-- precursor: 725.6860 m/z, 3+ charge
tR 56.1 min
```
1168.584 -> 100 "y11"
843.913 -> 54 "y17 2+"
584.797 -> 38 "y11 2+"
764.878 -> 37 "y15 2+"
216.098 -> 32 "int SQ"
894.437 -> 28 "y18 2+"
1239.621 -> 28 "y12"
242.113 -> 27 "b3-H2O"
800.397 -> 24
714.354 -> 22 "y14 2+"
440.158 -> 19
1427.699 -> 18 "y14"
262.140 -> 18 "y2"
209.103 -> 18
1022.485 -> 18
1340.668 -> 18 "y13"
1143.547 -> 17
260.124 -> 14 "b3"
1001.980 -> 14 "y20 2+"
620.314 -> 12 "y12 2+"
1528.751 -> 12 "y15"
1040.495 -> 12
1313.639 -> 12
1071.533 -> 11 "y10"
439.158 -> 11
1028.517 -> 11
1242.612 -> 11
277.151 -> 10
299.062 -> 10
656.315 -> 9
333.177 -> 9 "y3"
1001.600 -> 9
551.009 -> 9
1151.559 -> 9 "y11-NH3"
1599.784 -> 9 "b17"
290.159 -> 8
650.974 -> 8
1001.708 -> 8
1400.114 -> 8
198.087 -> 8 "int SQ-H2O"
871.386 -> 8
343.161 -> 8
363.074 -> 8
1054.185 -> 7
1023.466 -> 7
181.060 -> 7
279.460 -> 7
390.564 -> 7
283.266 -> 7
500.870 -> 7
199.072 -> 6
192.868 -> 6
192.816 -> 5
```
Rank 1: TASQTSATSTAPAGRPNGWADK
Match confidence: almost certain
Modified residues: none
Elemental formula: C90H143N29O34
Error: +0.4 ppm
Bond coverage: 13 of 21
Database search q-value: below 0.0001
Taxon: Chlorobaculum tepidum
Residues the ladder does not order: T1-A2, S6-A7, A13-N17, G18-W19, D21-K22
Likely interfering peptide: HAVDKAEQYAYR (2+), giving 209.103 [b2] | 1028.517 [y8] | 1143.547 [y9] | 1242.612 [y10] | 1313.639 [y11]

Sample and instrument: Organism(s): Chlorobaculum tepidum TLS. Conditions of this sample: material: whole cell lysate; time: 20 hours post incubation. Protease for the digest: trypsin. Fragmentation technique: HCD.